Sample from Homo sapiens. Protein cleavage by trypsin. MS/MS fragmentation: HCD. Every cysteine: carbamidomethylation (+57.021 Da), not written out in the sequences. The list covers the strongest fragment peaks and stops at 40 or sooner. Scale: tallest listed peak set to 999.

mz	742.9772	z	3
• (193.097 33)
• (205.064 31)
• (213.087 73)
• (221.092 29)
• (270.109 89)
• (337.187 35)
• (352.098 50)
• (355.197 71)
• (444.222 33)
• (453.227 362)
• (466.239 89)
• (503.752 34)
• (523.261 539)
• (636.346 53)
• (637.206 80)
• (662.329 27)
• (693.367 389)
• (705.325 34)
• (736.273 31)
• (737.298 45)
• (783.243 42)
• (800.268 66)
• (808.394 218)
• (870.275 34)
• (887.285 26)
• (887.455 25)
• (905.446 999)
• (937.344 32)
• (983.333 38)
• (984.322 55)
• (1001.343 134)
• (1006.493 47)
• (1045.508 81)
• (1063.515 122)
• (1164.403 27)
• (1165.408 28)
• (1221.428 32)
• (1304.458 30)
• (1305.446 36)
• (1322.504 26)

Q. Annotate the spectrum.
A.
internal GY-CO: 193.097
b2: 205.064
internal PD: 213.087
internal GY: 221.092
internal PDG: 270.109
b3: 352.098
y9-H2O^2: 444.222
y9^2: 453.227
y4: 466.239
y10^2: 503.752
y5: 523.261
y6: 636.346
b6: 637.206
y7: 693.367
y15-H2O^2: 705.325
b7-CH4SO: 736.273
precursor-NH3^3: 737.298
b7-NH3: 783.243
b7: 800.268
y8: 808.394
b8-NH3: 870.275
y9: 905.446
b10-CH4SO: 937.344
b10-H2O: 983.333
b10-NH3: 984.322
b10: 1001.343
y10: 1006.493
y11-H2O: 1045.508
y11: 1063.515
b11: 1164.403
b11 isotope: 1165.408
b12: 1221.428
b13-H2O: 1304.458
b13-NH3: 1305.446

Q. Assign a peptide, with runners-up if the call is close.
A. M(+15.99)GM(+15.99)GNNYSGGYGTPDGLGGYGR(+14.02)
Posterior probability: 0.99

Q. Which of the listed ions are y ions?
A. y4, y5, y6, y7, y8, y9, y10 and y11.